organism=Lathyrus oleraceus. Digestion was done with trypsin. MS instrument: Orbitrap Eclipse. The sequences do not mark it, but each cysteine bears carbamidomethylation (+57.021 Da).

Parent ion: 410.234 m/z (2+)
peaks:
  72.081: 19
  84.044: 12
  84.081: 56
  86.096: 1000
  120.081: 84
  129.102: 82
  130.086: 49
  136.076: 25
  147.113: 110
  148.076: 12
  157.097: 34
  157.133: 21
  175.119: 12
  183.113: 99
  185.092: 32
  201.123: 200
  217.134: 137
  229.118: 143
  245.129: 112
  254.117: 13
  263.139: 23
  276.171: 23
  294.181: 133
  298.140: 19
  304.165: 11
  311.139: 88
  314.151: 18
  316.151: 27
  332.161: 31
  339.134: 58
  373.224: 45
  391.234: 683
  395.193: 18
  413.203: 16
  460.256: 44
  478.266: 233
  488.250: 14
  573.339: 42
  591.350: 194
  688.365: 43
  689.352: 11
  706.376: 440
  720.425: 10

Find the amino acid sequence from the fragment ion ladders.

A precursor at m/z 410.234 with charge 2+ means a neutral mass of 818.453 Da.

y series, C-terminal end first, starting from the mass of water plus a proton (19.018):
y1 147.113: +128.095 = K
y2 294.181: +147.068 = F
y3 391.234: +97.053 = P
y4 478.266: +87.032 = S
y5 591.350: +113.084 = L/I
y6 706.376: +115.026 = D
MH+ - last y ion: 113.08 = L/I

The matched peptide is IDLSPFK, calculated mass 818.454 Da. The masses do not tell L from I, so that choice is not read from the ladders.

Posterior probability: 99%
Annotation: {"y1 +K": 147.11, "y2 +F": 294.18, "y3 +P": 391.23, "y4 +S": 478.27, "y5 +L": 591.35, "y6 +D": 706.38, "b2 +ID": 229.12, "y1-H2O": 129.10, "y1-NH3": 130.09, "y2-H2O": 276.17, "y3-H2O": 373.22, "y4-H2O": 460.26, "y5-H2O": 573.34, "y6-H2O": 688.37, "y6-NH3": 689.35, "a2": 201.12, "int(SP-CO)": 157.10, "int(SP)": 185.09, "int(PF-CO)": 217.13, "int(PF)": 245.13, "int(DLS-H2O)": 298.14, "int(SPF-H2O)": 314.15, "int(DLS)": 316.15, "int(SPF)": 332.16, "int(DLSP)": 413.20, "immonium K-NH3": 84.08, "immonium L/I": 86.10, "immonium F": 120.08}